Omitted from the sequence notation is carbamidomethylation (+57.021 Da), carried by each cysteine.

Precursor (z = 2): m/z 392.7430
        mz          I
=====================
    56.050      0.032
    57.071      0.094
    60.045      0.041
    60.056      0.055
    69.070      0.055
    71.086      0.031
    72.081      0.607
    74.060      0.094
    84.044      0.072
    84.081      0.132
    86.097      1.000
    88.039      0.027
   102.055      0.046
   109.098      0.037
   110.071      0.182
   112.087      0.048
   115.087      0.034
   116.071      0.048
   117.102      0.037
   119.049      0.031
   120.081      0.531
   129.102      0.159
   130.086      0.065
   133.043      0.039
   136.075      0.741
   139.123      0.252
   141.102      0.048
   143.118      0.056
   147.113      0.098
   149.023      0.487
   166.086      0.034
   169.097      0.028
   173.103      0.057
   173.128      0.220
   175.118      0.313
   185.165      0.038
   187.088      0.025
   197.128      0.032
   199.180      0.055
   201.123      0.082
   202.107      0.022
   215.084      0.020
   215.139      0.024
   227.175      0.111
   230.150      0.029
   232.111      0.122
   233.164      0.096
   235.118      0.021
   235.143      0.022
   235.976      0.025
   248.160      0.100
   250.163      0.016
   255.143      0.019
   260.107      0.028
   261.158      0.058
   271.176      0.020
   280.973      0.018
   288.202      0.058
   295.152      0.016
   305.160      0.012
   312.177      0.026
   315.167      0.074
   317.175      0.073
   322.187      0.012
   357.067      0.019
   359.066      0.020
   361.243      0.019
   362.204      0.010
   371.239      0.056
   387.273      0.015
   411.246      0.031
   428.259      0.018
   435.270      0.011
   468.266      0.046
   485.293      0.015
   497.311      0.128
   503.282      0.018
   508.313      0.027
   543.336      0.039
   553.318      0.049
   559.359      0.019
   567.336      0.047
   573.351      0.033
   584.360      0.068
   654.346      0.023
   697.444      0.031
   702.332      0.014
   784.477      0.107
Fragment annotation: 175.118: y1 +R, 371.239: y3 +PV, 271.176: y5²⁺ +VA, 697.444: y6 +R, 60.045: a1, 784.477: prec, 72.081: immonium V, 112.087: immonium R-NH3
Proposed sequence: SRVAPVR
Chance of being right: 90%
Lower-ranked matches: none in contention
Theoretical neutral mass: 783.4715 Da
Precursor error: -0.1 ppm
From protein: Sas10 domain-containing protein (G4VE54)
Neutral mass: 783.471 Da

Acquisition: The sample comes from Schistosoma mansoni. Conditions of this sample: material: male head; time: adult, 45 days after mouse infection; sex: male. Protein cleavage by trypsin.